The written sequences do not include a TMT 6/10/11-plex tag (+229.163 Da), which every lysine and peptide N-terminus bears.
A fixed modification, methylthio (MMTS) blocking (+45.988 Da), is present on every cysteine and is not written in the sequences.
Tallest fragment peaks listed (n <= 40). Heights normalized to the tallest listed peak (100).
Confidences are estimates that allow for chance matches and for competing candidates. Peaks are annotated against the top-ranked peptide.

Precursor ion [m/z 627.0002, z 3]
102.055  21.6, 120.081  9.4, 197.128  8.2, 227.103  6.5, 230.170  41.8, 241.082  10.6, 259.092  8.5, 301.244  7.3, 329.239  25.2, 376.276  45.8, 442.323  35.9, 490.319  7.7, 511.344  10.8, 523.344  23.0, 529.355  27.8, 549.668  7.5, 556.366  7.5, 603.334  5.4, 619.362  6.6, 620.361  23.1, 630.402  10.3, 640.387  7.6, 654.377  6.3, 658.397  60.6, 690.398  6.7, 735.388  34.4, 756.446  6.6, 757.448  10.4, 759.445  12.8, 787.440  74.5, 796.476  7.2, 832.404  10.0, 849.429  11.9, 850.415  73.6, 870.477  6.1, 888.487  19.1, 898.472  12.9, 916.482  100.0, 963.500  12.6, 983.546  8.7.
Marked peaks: 102.06: immonium E | 120.08: immonium F | 230.17: cleaved tag | 241.08: int. EE-H2O | 259.09: int. EE | 301.24: a1 | 329.24: b1 | 376.28: y1 | 442.32: b2 | 511.34: b3-H2O | 523.34: y2 | 529.36: b3 | 603.33: y3-NH3 | 620.36: y3 | 630.40: a4 | 640.39: b4-H2O | 658.40: b4 | 735.39: y4 | 759.45: a5 | 787.44: b5 | 832.40: y5-H2O | 850.42: y5 | 888.49: a6 | 898.47: b6-H2O | 916.48: b6 | 963.50: y6
Proposed peptides:
* VLSEEEIDDN(-17.03)FK	75%
* another sequence or form	25%

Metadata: Sample species: Mus musculus. Conditions of this sample: strain: C57BL/6J; material: quadriceps muscle; extract: TiO2 phosphopeptide enrichment (acetyl-lysine flow-through); sex: male; mixed groups: young, aged, aged + Corylin, pooled reference. For digestion, trypsin was used. Data acquired on Orbitrap Fusion Lumos.